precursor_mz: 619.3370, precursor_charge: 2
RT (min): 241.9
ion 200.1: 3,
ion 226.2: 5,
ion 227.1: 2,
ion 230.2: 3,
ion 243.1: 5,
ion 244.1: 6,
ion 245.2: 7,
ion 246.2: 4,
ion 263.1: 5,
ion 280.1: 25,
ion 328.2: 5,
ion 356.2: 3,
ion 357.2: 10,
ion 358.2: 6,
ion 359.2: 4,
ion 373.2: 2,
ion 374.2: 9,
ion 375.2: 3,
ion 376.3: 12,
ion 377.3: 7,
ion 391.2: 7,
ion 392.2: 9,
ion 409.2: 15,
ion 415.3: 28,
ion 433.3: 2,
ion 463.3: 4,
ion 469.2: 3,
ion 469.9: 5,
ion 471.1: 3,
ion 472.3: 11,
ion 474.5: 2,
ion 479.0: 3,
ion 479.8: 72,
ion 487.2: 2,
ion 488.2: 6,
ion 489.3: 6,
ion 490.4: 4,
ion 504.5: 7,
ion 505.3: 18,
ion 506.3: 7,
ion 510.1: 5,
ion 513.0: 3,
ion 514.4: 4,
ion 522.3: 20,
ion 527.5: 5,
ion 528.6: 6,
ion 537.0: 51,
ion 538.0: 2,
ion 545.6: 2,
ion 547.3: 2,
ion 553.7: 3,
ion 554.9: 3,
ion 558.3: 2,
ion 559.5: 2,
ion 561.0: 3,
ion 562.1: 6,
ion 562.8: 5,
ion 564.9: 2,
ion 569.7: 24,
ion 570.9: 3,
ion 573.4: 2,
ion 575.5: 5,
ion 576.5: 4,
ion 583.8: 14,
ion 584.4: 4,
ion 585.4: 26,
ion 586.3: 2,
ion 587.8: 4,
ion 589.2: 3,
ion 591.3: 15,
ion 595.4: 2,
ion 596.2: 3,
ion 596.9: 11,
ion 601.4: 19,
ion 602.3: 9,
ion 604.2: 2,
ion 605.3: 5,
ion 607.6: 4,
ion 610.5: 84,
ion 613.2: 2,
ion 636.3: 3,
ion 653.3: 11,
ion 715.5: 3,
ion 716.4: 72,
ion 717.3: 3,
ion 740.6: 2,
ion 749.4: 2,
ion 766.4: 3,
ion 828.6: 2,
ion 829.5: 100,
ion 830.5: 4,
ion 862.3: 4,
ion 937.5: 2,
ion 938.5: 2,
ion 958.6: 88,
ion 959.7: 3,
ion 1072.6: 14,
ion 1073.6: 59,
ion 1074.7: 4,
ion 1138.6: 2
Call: (tmt)-ELLMLENF - 99%
Modifications: a TMT 6/10/11-plex tag on the N-terminus
Formula: C54[13C]4H93N10[15N]O16S
Calculated mass: 1236.6627 Da
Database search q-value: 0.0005
Measured neutral mass: 1236.659 Da
Cleavage: one end was not made by the enzyme
Fragment matches: y2 280.1 | y3 409.2 | y4 522.3 | y5 653.3 | y6 766.4 | b2 472.3 | b3 585.4 | b4 716.4 | b5 829.5 | b6 958.6 | b7 1072.6 | y2-NH3 263.1 | y3-H2O 391.2 | y3-NH3 392.2 | y4-NH3 505.3 | y5-NH3 636.3 | y6-NH3 749.4 | parent-H2O++ 610.5 | y4-NH3 isotope 506.3 | b3 isotope 586.3 | b4 isotope 717.3 | b5 isotope 830.5 | b6 isotope 959.7

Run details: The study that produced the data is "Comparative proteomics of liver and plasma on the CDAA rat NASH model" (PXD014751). Sample organism: Rattus norvegicus. Rats were fed a choline-deficient L-amino acid-defined (CDAA) diet with cholesterol to induce NASH or a choline-supplemented (CSAA) control diet, and liver and plasma were profiled by TMT proteomics at 12 weeks to find fibrosis-predictive plasma biomarkers. Healthy and diseased animals were distributed equally across TMT plexes, and the results were integrated with liver RNA-Seq and histology. Sample details: strain: Han Wistar (RjHan:WI); time: 12 weeks on diet; diet: CDAA and CSAA animals mixed in one TMT plex. Enzyme used for proteolysis: trypsin. Tandem mass spectra were obtained on Orbitrap Fusion Lumos by means of CID fragmentation. Low-resolution MS/MS; allow 0.5 m/z on fragment masses.